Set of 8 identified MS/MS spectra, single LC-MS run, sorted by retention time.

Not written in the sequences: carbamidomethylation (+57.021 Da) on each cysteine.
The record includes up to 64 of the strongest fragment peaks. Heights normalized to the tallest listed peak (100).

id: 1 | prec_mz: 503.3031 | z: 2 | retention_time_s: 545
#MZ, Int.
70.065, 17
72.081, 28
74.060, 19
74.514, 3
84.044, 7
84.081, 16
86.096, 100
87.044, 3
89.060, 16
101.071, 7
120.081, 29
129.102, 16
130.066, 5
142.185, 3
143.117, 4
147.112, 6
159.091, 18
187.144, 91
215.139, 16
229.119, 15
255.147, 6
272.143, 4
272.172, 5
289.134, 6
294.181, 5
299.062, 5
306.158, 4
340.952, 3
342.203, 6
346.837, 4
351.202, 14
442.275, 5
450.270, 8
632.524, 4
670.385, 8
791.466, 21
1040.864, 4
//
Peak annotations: y_1 +K = 147.112 | y_2 +F = 294.181 | y_3 +G = 351.202 | y_4 +V = 450.270 | y_7 +DLI = 791.466 | b_2 +TL = 215.139 | y_1-H2O = 129.102 | a_1 = 74.060 | a_2 = 187.144 | LD internal = 229.119 | LDL internal = 342.203 | imm V = 72.081 | imm K-NH3 = 84.081 | imm L/I = 86.096 | imm F = 120.081
Assignment: TLDLIVGFK
Confidence in the match: confident, 99%

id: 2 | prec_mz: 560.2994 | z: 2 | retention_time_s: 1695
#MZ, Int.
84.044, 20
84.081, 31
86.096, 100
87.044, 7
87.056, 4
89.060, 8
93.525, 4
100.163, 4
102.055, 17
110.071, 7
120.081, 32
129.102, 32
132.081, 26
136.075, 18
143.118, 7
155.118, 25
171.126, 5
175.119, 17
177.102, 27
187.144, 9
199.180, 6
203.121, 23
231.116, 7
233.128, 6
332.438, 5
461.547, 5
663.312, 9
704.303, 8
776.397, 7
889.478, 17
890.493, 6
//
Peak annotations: y_1 +R = 175.119 | y_5 = 663.312 | y_6 +I = 776.397 | y_7 +L = 889.478 | b_2 +VM = 231.116 | a_2 = 203.121 | imm E-H2O = 84.044 | imm L/I = 86.096 | imm E = 102.055 | y_7 iso1 = 890.493
Assignment: VMLIELMDR
Confidence in the match: confident, 99%

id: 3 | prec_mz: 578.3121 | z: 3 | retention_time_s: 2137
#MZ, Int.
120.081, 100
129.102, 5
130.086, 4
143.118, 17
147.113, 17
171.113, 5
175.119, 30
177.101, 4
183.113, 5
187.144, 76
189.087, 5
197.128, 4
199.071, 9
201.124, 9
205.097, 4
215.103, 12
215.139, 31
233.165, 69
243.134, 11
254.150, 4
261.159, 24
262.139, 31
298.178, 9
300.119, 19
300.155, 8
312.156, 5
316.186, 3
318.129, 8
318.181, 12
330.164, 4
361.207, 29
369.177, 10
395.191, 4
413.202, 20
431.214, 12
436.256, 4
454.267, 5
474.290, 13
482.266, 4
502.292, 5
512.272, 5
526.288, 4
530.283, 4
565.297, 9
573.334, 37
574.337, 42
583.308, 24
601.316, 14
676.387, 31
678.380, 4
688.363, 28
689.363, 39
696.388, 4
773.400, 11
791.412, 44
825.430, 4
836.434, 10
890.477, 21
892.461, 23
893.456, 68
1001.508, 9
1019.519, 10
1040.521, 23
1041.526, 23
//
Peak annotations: y_1 +K = 147.113 | y_2 +D = 262.139 | y_3 +V = 361.207 | y_4 +I = 474.290 | y_6 +TT = 676.387 | y_7 +D = 791.412 | y_8 +V = 890.477 | y_9 +E = 1019.519 | b_2 +TL = 215.139 | b_4 +ES = 431.214 | b_6 +LG = 601.316 | y_1-H2O = 129.102 | y_1-NH3 = 130.086 | y_7-H2O = 773.400 | y_9-H2O = 1001.508 | b_2-H2O = 197.128 | b_4-H2O = 413.202 | b_5-H2O = 526.288 | b_6-H2O = 583.308 | b_7-H2O = 696.388 | b_8-H2O = 825.430 | a_2 = 187.144 | a_3 = 316.186 | DTT-H2O internal = 300.119 | GLE internal = 300.155 | LES-H2O internal = 312.156 | DTT internal = 318.129 | LES internal = 330.164
Assignment: TLESLGLEVDTTIVDK
Confidence in the match: confident, 99%

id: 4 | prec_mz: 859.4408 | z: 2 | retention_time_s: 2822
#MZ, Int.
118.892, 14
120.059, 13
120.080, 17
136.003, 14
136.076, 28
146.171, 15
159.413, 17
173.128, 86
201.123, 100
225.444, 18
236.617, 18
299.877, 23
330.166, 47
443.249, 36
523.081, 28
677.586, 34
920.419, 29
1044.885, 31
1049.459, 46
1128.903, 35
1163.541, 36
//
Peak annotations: y_8 = 920.419 | y_9 +E = 1049.459 | b_2 +SI = 201.123 | b_3 +E = 330.166 | b_4 +L = 443.249 | a_2 = 173.128
Assignment: SIELIIEGEETELDK
Confidence in the match: probable, 90%
From protein: Sensor histidine kinase CheAY (cheAY, O25153)

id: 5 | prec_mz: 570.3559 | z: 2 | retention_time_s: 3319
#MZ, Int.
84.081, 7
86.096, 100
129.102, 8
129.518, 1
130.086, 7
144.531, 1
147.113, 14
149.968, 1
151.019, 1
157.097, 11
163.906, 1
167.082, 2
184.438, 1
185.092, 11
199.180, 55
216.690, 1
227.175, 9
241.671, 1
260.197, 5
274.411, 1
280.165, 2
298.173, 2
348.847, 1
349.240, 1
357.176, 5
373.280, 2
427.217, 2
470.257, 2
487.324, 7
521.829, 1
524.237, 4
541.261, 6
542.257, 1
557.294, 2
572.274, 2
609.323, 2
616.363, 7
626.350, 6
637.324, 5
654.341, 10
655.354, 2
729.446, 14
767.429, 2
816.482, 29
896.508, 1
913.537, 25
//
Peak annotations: y_1 +K = 147.113 | y_2 +L = 260.197 | y_3 +L = 373.280 | y_4 +N = 487.324 | y_5 +E = 616.363 | y_6 +L = 729.446 | y_7 +S = 816.482 | y_8 +P = 913.537 | b_2 +LL = 227.175 | b_7 = 767.429 | y_1-H2O = 129.102 | y_1-NH3 = 130.086 | y_8-NH3 = 896.508 | a_2 = 199.180 | PS-CO internal = 157.097 | PS-H2O internal = 167.082 | PS internal = 185.092 | LPS-H2O internal = 280.165 | LPS internal = 298.173 | LEN internal = 357.176 | PSLE internal = 427.217 | LENL internal = 470.257 | PSLEN internal = 541.261 | PSLENL internal = 654.341 | imm K-NH3 = 84.081 | imm L/I = 86.096 | PSLEN internal iso1 = 542.257 | PSLENL internal iso1 = 655.354
Assignment: LLPSLENLLK
Confidence in the match: confident, 99%
From protein: Fumarate hydratase class II (fumC, O25883)

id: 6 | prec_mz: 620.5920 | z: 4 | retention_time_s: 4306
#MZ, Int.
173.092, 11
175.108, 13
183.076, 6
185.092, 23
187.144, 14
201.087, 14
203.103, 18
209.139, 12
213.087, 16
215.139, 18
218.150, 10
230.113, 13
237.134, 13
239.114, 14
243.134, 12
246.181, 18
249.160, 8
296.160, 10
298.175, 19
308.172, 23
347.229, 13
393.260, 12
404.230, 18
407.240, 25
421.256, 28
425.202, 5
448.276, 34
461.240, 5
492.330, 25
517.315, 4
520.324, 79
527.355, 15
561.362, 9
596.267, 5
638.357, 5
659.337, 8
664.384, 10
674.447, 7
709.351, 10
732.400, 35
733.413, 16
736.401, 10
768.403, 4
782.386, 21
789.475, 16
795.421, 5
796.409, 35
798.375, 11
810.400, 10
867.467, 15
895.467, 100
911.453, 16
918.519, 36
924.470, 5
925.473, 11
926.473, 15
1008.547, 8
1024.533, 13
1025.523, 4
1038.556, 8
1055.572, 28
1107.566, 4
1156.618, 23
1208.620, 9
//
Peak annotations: y_2 +VK = 246.181 | y_3 +T = 347.229 | y_4 +T = 448.276 | y_5 +I = 561.362 | y_6 +I = 674.447 | y_7 +D = 789.475 | y_8 +E = 918.519 | y_9 +H = 1055.572 | y_10 +T = 1156.618 | y_13++ +TTL = 736.401 | b_4 = 421.256 | b_5 +V = 520.324 | b_7 +PD = 732.400 | b_8 +Y = 895.467 | b_9 +I = 1008.547 | y_9-NH3 = 1038.556 | a_4 = 393.260 | a_5 = 492.330 | a_8 = 867.467 | TT-CO internal = 175.108 | PD-CO internal = 185.092 | IT-CO internal = 187.144 | TT internal = 203.103 | HV-CO internal = 209.139 | PD internal = 213.087 | IT internal = 215.139 | HV internal = 237.134 | TH internal = 239.114 | GLH internal = 308.172 | GLHV internal = 407.240 | b_7 iso1 = 733.413
Assignment: LGLHVPDYITTLTHEDIITTVK
Confidence in the match: confident, 99%
From protein: Bifunctional DNA-directed RNA polymerase subunit beta-beta' (rpoBC, O25806)

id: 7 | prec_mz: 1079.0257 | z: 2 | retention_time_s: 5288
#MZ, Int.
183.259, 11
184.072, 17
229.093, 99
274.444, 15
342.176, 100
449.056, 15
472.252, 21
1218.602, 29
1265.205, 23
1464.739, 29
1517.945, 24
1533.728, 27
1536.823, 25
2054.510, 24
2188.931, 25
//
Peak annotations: y_4 = 472.252 | y_11 = 1218.602 | y_13 +VF = 1464.739 | b_2 +NN = 229.093 | b_3 +L = 342.176
Assignment: NNLYGMVFGLNSFDITSHK
Confidence in the match: probable, 90%

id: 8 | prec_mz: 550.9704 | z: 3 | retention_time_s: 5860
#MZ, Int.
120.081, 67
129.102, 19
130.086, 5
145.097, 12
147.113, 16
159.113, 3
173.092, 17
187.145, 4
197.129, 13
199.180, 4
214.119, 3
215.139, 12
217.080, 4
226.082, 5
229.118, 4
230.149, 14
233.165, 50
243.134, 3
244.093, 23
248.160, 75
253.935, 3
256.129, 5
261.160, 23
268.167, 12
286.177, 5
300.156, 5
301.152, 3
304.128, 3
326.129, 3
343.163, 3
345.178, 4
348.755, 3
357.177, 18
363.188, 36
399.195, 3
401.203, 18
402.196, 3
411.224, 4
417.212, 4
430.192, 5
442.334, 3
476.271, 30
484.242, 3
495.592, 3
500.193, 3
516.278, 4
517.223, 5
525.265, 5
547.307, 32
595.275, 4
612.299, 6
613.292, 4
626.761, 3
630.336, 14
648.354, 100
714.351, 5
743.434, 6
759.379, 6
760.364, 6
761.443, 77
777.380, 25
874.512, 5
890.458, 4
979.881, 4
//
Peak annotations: y_1 +K = 147.113 | y_2 +T = 248.160 | y_3 +D = 363.188 | y_4 +I = 476.271 | y_5 +A = 547.307 | y_7 +IT = 761.443 | y_8 +I = 874.512 | b_2 +LF = 261.160 | b_7 = 777.380 | b_8 +I = 890.458 | y_1-H2O = 129.102 | y_1-NH3 = 130.086 | y_2-H2O = 230.149 | y_3-H2O = 345.178 | y_3-H2O++ = 173.092 | y_7-H2O = 743.434 | b_4-H2O = 417.212 | b_5-H2O = 516.278 | b_6-H2O = 630.336 | b_7-H2O = 759.379 | b_7-NH3 = 760.364 | a_2 = 233.165 | IT-CO internal = 187.145 | IT-H2O internal = 197.129 | VN internal = 214.119 | IT internal = 215.139 | DT internal = 217.080 | NE-H2O internal = 226.082 | ID internal = 229.118 | EI internal = 243.134 | NE internal = 244.093 | ITA-H2O internal = 268.167 | ITA internal = 286.177 | AID internal = 300.156 | SVN internal = 301.152 | VNE internal = 343.163 | NEI internal = 357.177 | TAID internal = 401.203 | SVNE internal = 430.192 | imm F = 120.081
Assignment: LFSSVNEIITAIDTK
Confidence in the match: confident, 99%
From protein: Bifunctional DNA-directed RNA polymerase subunit beta-beta' (rpoBC, O25806)

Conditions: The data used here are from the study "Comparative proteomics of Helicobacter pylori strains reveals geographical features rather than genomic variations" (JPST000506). Sample details: organism: Helicobacter pylori. Proteins were cut into peptides with trypsin.